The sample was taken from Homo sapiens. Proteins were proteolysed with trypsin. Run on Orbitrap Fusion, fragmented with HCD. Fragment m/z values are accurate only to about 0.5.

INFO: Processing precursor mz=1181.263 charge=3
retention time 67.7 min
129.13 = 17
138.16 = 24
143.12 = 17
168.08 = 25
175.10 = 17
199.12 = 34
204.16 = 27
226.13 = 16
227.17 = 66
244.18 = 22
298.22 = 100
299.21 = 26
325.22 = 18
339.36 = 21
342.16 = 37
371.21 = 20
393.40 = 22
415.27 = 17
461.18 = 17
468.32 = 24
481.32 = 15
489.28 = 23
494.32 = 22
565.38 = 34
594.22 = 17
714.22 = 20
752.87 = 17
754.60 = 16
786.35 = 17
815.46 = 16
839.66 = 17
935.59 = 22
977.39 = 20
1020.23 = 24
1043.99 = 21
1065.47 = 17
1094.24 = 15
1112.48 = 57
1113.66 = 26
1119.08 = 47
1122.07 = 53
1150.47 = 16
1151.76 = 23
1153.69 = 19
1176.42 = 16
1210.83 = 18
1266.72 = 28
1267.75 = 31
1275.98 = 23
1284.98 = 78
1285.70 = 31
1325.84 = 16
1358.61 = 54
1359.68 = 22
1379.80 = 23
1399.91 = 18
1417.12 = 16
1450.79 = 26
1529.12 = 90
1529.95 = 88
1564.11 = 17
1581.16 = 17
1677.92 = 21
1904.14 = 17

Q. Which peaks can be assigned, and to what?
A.
393.40  y3 +FVK
494.32  y4 +T
565.38  y5 +A
935.59  y8 +QEI
1151.76  y10 +SE
1266.72  y11 +D
1379.80  y12 +L
1450.79  y13 +A
1904.14  y18
1122.07  y21 2+ +PLK
1284.98  y24 2+ +PQT
1358.61  y25 2+ +F
1529.12  y28 2+ +PED
415.27  b4
129.13  y1-H2O
1275.98  y24-H2O 2+
839.66  b16-H2O 2+
468.32  b5-H2O or y8 2+

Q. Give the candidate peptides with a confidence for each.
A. STPEAPEDFPQTPLKGPAVEALDSEQEIATFVK - 99%

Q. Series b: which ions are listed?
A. b4.